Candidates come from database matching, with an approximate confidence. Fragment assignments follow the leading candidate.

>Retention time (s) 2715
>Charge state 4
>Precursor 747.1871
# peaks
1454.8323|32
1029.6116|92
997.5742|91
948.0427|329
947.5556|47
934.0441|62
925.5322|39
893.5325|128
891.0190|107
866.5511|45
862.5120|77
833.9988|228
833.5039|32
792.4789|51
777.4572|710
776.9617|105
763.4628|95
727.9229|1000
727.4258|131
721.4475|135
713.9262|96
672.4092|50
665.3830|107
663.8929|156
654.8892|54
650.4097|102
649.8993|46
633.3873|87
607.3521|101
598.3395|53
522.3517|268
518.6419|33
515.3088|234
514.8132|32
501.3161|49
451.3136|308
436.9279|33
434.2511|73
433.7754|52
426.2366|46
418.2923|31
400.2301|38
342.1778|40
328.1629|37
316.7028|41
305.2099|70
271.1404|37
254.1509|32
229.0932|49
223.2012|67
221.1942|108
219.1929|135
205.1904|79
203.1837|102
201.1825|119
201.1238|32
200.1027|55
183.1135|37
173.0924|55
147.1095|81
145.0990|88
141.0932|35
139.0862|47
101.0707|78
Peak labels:
  101.0707 imm(Q)
  173.0924 int. TA
  183.1135 int. SL-18
  200.1027 int. AQ
  201.1238 int. SL
  229.0932 int. GGN
  271.1404 int. GNV
  305.2099 whole tag
  342.1778 int. IGGN
  433.7754 b2^2
  434.2511 b1
  451.3136 y1
  515.3088 b3^2
  522.3517 y2
  607.3521 b5^2
  633.3873 y3-17
  650.4097 y3
  654.8892 b6-18^2
  663.8929 b6^2
  721.4475 y4
  727.9229 b7^2
  777.4572 b8^2
  792.4789 y5
  833.9988 b9^2
  862.5120 b10^2
  866.5511 b2
  891.0190 b11^2
  893.5325 y6
  948.0427 b12^2
  997.5742 b13^2
  1029.6116 b3
  1454.8323 b7
Candidate sequences: {"[+304.2054]-EK[+304.2054]YPSLQVIGGNVVTAAQAK[+304.2054]": "very high"}
PTMs: an iTRAQ 8-plex tag on the N-terminus, an iTRAQ 8-plex tag on K2 and an iTRAQ 8-plex tag on K20 | Formula: C113[13C]21H225N34[15N]3O38 | Theoretical neutral mass: 2984.7427 Da | Explained intensity: 70% | Cleavages seen: 18 of 19

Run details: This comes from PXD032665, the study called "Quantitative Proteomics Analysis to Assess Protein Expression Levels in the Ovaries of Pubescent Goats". Origin (species): Capra hircus. Experimental condition: strain: Anhui white goat; material: ovary; itraq mix: prepubertal and pubertal ovaries. The sample was digested using trypsin. The spectra were recorded on Q Exactive HF.